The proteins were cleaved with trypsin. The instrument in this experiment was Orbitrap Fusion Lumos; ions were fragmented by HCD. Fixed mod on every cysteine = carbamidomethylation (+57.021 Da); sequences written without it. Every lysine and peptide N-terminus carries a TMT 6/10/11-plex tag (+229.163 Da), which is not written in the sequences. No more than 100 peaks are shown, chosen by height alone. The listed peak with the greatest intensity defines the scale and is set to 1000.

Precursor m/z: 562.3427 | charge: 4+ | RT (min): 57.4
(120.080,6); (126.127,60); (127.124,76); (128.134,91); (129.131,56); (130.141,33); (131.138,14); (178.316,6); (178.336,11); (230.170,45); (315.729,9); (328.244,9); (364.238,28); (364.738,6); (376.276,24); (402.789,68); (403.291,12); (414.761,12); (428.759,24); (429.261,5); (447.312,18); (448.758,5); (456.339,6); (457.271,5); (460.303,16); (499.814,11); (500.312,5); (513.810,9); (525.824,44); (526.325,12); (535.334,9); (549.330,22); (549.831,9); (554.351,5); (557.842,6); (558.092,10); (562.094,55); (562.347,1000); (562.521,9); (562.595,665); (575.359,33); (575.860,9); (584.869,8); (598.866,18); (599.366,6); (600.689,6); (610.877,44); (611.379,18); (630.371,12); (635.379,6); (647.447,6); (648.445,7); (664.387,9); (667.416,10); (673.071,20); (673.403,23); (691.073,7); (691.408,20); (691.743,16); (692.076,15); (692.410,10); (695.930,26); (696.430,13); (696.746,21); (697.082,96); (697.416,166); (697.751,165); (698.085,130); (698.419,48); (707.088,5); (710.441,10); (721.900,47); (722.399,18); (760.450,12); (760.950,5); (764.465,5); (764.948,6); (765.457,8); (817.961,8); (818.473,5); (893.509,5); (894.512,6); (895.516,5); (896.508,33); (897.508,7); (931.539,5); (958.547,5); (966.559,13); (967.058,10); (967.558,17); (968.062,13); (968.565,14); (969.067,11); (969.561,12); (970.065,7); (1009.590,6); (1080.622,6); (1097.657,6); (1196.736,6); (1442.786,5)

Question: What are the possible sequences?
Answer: LIRDEGLAVMDKAK, probability 99%

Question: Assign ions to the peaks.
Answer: 376.28 is y1, 447.31 is y2, 402.79 is y3++, 460.30 is y4++, 525.82 is y5++, 575.36 is y6++, 610.88 is y7++, 667.42 is y8++, 695.93 is y9++, 760.45 is y10++, 817.96 is y11++, 635.38 is y13+++, 456.34 is b2, 364.24 is b4++, 428.76 is b5++, 457.27 is b6++, 513.81 is b7++, 1097.66 is b8, 549.33 is b8++, 598.87 is b9++, 664.39 is b10++, 1442.79 is b11, 721.90 is b11++, 600.69 is b12+++, 710.44 is b4-NH3, 896.51 is b6-NH3, 448.76 is b6-NH3++, 1009.59 is b7-NH3, 1080.62 is b8-NH3, 557.84 is precursor-H2O++++, 558.09 is precursor-NH3++++, 562.35 is precursor++++, 230.17 is tag ion, 126.13 is tag reporter, 127.12 is tag reporter, 128.13 is tag reporter, 129.13 is tag reporter, 130.14 is tag reporter, 131.14 is tag reporter, 364.74 is b4++ isotope, 403.29 is y3++ isotope, 429.26 is b5++ isotope, 526.33 is y5++ isotope, 549.83 is b8++ isotope, 562.60 is precursor++++ isotope, 575.86 is y6++ isotope, 599.37 is b9++ isotope, 611.38 is y7++ isotope, 696.43 is y9++ isotope, 722.40 is b11++ isotope, 760.95 is y10++ isotope, 897.51 is b6-NH3 isotope

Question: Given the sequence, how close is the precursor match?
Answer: The m/z calculates to 562.3432, so the error is -0.9 ppm.

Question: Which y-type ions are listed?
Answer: y1, y2, y3, y4, y5, y6, y7, y8, y9, y10, y11 and y13.

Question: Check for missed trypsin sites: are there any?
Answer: Yes, 2; the enzyme did not cut after R3 and K12.

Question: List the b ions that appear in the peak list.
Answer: b2, b4, b5, b6, b7, b8, b9, b10, b11 and b12.